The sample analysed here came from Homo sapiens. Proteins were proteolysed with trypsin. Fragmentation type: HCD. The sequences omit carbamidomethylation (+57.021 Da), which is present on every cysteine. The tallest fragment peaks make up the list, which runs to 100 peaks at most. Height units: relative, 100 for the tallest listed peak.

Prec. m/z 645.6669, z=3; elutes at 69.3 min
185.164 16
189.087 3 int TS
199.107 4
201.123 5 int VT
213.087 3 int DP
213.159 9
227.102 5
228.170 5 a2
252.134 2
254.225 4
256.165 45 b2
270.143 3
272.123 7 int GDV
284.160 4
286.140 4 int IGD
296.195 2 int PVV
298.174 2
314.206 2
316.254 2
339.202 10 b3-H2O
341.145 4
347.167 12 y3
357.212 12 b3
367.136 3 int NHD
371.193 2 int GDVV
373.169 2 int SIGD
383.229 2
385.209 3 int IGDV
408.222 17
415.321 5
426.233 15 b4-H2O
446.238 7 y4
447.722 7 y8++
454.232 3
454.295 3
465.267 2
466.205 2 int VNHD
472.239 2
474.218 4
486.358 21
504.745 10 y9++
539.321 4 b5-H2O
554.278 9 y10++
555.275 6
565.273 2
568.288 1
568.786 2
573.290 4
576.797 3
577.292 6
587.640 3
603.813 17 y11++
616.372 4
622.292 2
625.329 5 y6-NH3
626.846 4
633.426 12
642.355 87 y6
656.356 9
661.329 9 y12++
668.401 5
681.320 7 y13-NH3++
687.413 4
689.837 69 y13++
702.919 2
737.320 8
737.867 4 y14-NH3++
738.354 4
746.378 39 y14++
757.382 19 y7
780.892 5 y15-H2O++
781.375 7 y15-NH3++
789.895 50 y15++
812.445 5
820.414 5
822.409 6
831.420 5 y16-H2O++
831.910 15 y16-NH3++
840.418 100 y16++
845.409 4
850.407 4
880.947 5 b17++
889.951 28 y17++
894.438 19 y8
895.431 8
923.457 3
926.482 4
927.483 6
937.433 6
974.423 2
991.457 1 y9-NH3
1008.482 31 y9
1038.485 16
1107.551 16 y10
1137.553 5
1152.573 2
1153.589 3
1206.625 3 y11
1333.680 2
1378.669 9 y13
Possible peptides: {"[Carbamyl]-LVTSIGDVVNHDPVVGDR": 0.99}
PTMs: carbamylation on the N-terminus
Intensity explained: 73%
Backbone bonds with an ion: 15 of 17
Precursor neutral mass: 1933.979 Da
Stretches of unproven order: P13-V14, G16-D17